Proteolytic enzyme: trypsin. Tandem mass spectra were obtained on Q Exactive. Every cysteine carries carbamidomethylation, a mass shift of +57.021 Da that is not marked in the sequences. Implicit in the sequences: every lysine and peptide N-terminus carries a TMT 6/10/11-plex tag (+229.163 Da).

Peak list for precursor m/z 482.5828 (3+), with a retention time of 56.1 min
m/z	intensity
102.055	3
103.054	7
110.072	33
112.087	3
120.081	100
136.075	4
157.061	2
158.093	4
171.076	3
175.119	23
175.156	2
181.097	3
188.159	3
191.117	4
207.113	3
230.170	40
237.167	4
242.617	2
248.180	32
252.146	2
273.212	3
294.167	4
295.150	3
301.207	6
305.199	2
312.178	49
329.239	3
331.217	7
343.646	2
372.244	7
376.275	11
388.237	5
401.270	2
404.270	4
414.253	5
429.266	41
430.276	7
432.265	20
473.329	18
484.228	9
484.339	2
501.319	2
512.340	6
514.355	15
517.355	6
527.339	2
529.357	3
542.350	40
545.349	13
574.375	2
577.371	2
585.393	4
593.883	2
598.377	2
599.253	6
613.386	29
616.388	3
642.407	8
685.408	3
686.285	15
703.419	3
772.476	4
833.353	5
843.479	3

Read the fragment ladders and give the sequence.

For precursor m/z 482.5828 and charge 3+: neutral mass 1444.727 Da.

y series, C-terminal end first, starting from the mass of water plus a proton (19.018):
y1 175.119: +156.101 = R
y2 312.178: +137.059 = H
y4 484.228: +172.050 = maybe D + G; order not shown
y5 599.253: +115.025 = D
y6 686.285: +87.032 = S
y7 833.353: +147.068 = F
MH+ minus the last y ion: 612.38 = an unresolved gap

Here is the b series, read from the N-terminus and starting from a proton (1.007):
b1 301.207: +300.200 = A with the terminal +229.16
b2 372.244: +71.037 = A
b3 429.266: +57.022 = G
b4 542.350: +113.084 = L/I
b5 613.386: +71.036 = A

These singly charged ions give only part of the sequence: AAGLAFSD<gap 172.050>HR. Leu and Ile weigh the same, so both are written L.

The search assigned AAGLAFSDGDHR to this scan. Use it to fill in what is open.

GD weighs 172.048, for the gap of 172.050.
Total: 1444.726 Da calculated, 1444.727 Da from the precursor.

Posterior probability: 99%
Peak identities:
110.072,Imm-H
112.087,Imm-R-NH3
120.081,Imm-F
158.093,y(1)-NH3
175.119,y(1)
230.170,whole tag
242.617,y(4)^2+
273.212,a(1)
294.167,y(2)-H2O
295.150,y(2)-NH3
301.207,b(1)
312.178,y(2)
343.646,y(6)^2+
372.244,b(2)
401.270,a(3)
429.266,b(3)
484.228,y(4)
514.355,a(4)
542.350,b(4)
585.393,a(5)
599.253,y(5)
613.386,b(5)
686.285,y(6)
833.353,y(7)